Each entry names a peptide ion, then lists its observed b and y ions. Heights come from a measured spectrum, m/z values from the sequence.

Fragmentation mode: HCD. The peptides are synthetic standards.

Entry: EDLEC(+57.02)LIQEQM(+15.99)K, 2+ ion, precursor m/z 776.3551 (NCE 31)
147.1128 576 y1
245.0768 999 b2
294.1482 380 y2
358.1609 694 b3
422.2068 344 y3
487.2035 273 b4
551.2494 484 y4
679.3079 503 y5
792.3920 677 y6
873.4022 28 b7
905.4761 198 y7

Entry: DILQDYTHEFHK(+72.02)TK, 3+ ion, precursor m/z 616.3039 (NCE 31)
147.1128 511 y1
229.1183 999 b2
293.1714 11 y4 2+
342.2024 174 b3
448.2766 260 y3
499.7563 125 y7 2+
550.2802 201 y8 2+
558.2538 34 b9 2+
585.3355 338 y4
631.8118 213 y9 2+
689.3253 365 y10 2+
732.4039 199 y5
753.3546 365 y11 2+
809.8966 972 y12 2+
861.4465 279 y6
998.5054 114 y7
1099.5531 115 y8
1262.6165 82 y9
1377.6433 44 y10

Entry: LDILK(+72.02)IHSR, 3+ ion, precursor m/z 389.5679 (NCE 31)
175.1190 191 y1
229.1183 801 b2
256.6506 5 y4 2+
262.1510 271 y2
342.2024 103 b3
356.7086 289 y5 2+
399.2099 578 y3
413.2507 920 y6 2+
469.7927 440 y7 2+
512.2939 908 y4
527.3062 311 y8 2+
655.4025 8 b5
712.4100 999 y5
825.4941 384 y6

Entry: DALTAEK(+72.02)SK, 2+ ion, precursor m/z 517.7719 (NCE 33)
147.1128 101 y1
187.0713 436 b2
234.1448 96 y2
300.1554 143 b3
317.6740 8 y5 2+
368.1978 33 y6 2+
401.2031 105 b4
424.7398 15 y7 2+
434.2609 234 y3
563.3035 243 y4
634.3406 571 y5
735.3883 999 y6
848.4724 207 y7

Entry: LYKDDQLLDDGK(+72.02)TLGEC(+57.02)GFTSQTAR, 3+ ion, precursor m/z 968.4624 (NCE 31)
175.1190 196 y1
246.1561 183 y2
277.1547 72 b2
347.2037 261 y3
405.2496 24 b3
405.7089 14 y7 2+
438.7267 13 b7 2+
475.2623 166 y4
520.2766 75 b4
562.2944 536 y5
610.2957 19 b10 2+
635.3035 105 b5
663.3420 651 y6
663.8090 105 y12 2+
763.3621 233 b6
789.3883 53 b13 2+
810.4105 314 y7
867.4319 999 y8
874.4411 13 b15 2+
876.4462 323 b7
938.9623 31 b16 2+
989.5302 220 b8
1027.4625 5 y9
1047.4884 5 b18 2+
1104.5571 134 b9
1135.0419 19 y20 2+
1213.5266 361 y11
1215.0625 10 b21 2+
1219.5841 147 b10
1276.6056 53 b11
1279.0918 13 b22 2+
1329.6156 7 b23 2+
1476.7217 73 b12
1577.7693 41 b13
1684.7959 3 y15
1690.8534 25 b14
1747.8749 7 b15
1876.9175 23 b16

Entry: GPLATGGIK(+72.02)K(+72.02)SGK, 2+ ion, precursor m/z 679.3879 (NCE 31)
147.1128 588 y1
155.0815 999 b2
204.1343 103 y2
268.1656 96 b3
291.1663 72 y3
339.2027 17 b4
440.2504 82 b5
497.2718 158 b6
510.2902 67 y9 2+
545.8088 58 y10 2+
554.2933 8 b7
602.3508 23 y11 2+
650.8772 5 y12 2+
667.3774 13 b8
691.3985 370 y5
1019.5731 980 y9
1090.6102 492 y10

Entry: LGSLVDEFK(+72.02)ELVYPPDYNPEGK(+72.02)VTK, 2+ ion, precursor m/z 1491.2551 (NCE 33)
147.1128 27 y1
171.1128 22 b2
248.1605 20 y2
258.1448 67 b3
347.2289 44 y3
371.2289 37 b4
470.2973 25 b5
547.3450 34 y4
585.3243 29 b6
604.3665 96 y5
714.3668 32 b7
830.4618 374 y7
861.4352 26 b8
944.5048 107 y8
1061.5514 42 b9
1107.5681 113 y9
1190.5940 99 b10
1222.5950 63 y10
1303.6780 51 b11
1319.6478 110 y11
1416.7006 999 y12
1579.7639 196 y13
1678.8323 32 y14
1791.9164 20 y15

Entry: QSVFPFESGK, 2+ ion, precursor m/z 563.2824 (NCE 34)
147.1128 81 y1
204.1343 95 y2
216.0979 117 b2
291.1663 278 y3
315.1663 77 b3
332.6687 141 y6 2+
406.2029 39 y7 2+
420.2089 153 y4
567.2773 148 y5
664.3301 999 y6
811.3985 301 y7
910.4669 120 y8
979.4520 17 b9
997.4989 54 y9

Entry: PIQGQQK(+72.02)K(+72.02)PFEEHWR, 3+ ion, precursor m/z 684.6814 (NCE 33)
175.1190 110 y1
211.1441 73 b2
249.6322 12 y3 2+
339.2027 74 b3
361.1983 63 y2
396.2242 16 b4
426.7323 16 b7 2+
452.2090 21 y6 2+
498.2572 80 y3
500.7354 130 y7 2+
524.2827 53 b5
526.7904 14 b8 2+
600.7935 44 y8 2+
627.2997 88 y4
652.3413 79 b6
756.3423 144 y5
846.4230 7 b13 2+
852.4574 138 b7
857.4208 27 y12 2+
903.4108 113 y6
921.4501 22 y13 2+
939.4626 7 b14 2+
977.9921 6 y14 2+
1000.4636 999 y7
1052.5735 28 b8
1200.5796 107 y8
1400.6957 35 y9
1528.7543 15 y10

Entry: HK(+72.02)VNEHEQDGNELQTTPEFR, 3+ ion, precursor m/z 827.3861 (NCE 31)
175.1190 999 y1
226.1186 178 y3 2+
322.1874 631 y2
338.1823 808 b2
437.2507 86 b3
439.7220 122 y7 2+
473.7225 76 b7 2+
496.2640 167 y8 2+
537.7518 334 b8 2+
548.2827 988 y4
595.2653 189 b9 2+
623.7760 129 b10 2+
649.3304 220 y5
680.3362 333 b5
680.7974 586 b11 2+
745.3187 915 b12 2+
750.3781 521 y6
801.8608 135 b13 2+
817.3951 156 b6
865.8901 124 b14 2+
878.4366 825 y7
900.9110 59 y15 2+
946.4377 327 b7
965.4323 50 y16 2+
991.5208 183 y8
1071.9879 21 y18 2+
1074.4963 216 b8
1120.5634 104 y9
1172.0460 68 y19 2+
1234.6062 43 y10
1291.6277 149 y11
1406.6547 197 y12
1602.7142 180 b13

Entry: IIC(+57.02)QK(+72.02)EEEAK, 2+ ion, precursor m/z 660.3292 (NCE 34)
147.1128 999 y1
218.1499 640 y2
227.1754 517 b2
347.1925 245 y3
476.2351 241 y4
605.2777 439 y5
805.3938 989 y6
933.4524 565 y7
973.4659 305 b7